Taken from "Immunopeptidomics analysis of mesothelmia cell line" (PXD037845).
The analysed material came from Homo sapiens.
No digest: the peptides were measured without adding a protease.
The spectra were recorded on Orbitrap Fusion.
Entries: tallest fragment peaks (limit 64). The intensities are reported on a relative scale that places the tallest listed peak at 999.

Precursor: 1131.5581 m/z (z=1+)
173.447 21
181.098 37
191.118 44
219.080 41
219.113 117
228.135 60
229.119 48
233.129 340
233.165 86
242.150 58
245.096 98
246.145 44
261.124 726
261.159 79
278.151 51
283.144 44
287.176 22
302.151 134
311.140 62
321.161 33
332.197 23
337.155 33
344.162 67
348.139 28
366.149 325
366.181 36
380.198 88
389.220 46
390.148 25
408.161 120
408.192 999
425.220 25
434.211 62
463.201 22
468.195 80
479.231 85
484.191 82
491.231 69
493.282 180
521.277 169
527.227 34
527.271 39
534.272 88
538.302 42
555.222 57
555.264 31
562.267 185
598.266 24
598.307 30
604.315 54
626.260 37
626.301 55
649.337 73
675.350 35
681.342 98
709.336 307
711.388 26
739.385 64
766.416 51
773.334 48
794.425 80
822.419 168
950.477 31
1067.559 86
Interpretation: FAM[Oxidation]PYFIQV
Reliability: 0.90
Modified residues: oxidation on M3
Precursor mass error: +3.3 ppm
Bonds covered: 6 of 8
From protein: Clathrin heavy chain 1 (CLTC, Q00610)
Location: 1594-1602
Residues whose order the peaks leave open: F1-A2, Q8-V9
Fragment assignments:
| m/z | ion |
|---|---|
| 246.145 | y2 |
| 766.416 | y6 |
| 219.113 | b2 |
| 366.149 | b3 |
| 463.201 | b4 |
| 626.260 | b5 |
| 773.334 | b6 |
| 228.135 | y2-H2O |
| 302.151 | b3-CH4SO |
| 562.267 | b5-CH4SO |
| 709.336 | b6-CH4SO |
| 822.419 | b7-CH4SO |
| 950.477 | b8-CH4SO |
| 191.118 | a2 |
| 598.266 | a5 |
| 1067.559 | precursor-CH4SO |